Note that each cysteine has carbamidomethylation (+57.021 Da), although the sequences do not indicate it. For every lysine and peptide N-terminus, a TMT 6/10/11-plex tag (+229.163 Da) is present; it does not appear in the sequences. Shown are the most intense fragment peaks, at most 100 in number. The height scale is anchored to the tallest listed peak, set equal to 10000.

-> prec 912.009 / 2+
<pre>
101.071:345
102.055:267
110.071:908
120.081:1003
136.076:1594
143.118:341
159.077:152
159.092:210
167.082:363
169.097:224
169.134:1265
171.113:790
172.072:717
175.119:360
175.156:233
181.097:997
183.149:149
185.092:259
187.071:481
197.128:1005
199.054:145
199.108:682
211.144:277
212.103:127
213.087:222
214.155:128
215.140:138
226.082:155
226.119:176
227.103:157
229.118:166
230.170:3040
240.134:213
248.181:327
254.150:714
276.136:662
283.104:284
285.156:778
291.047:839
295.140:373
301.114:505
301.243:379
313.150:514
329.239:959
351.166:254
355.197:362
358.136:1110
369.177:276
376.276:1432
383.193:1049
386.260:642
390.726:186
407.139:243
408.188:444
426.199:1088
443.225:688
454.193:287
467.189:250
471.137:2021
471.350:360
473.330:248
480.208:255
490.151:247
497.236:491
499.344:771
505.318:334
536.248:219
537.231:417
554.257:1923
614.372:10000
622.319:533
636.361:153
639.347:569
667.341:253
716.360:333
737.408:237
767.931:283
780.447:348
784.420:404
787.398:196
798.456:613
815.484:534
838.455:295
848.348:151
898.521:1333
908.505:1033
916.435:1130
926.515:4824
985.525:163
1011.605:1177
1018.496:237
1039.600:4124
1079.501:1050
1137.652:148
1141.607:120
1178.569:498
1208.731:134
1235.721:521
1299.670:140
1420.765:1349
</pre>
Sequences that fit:
1. VGLDPSQLPVGENGIV, secure, 99%
Molecular formula: C78[13C]4H136N19[15N]O26
Monoisotopic mass: 1822.0039 Da
Intensity explained: 54%
Protein match: Methylthioribulose-1-phosphate dehydratase (APIP, Q96GX9)
Position in protein: 227-242
Organism: Homo sapiens
Measured neutral mass: 1822.003 Da
Residues whose order the peaks leave open: P5-S6, P9-V10, G11-V16
Peak labels: imm. Q 101.071, imm. E 102.055, whole tag 230.170, internal PVG 254.150, internal GEN-H2O 283.104, internal NGI 285.156, internal PSQ-H2O 295.140, internal GEN 301.114, a_1 301.243, internal PSQ 313.150, b_1 329.239, internal GENG 358.136, internal GLDP 383.193, b_2 386.260, a_3 471.350, internal PVGEN 497.236, b_3 499.344, internal PVGENG 554.257, b_4 614.372, b_6-H2O 780.447, y_8 784.420, b_6 798.456, a_7 898.521, b_7-H2O 908.505, b_7 926.515, a_8 1011.605, b_8 1039.600, b_10 1235.721

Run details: Sample source (organism): Homo sapiens. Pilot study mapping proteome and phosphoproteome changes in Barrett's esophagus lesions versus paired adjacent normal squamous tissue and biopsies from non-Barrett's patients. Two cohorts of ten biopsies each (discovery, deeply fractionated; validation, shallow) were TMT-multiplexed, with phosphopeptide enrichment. Experimental condition: material: esophageal biopsy; multiplexed: Barrett's esophagus, paired adjacent normal and non-Barrett's control biopsies. The enzyme used for digestion was trypsin. Instrument of acquisition: Q Exactive HF-X. Multiply charged fragments may be listed at their singly charged m/z, since the data were charge-deconvoluted.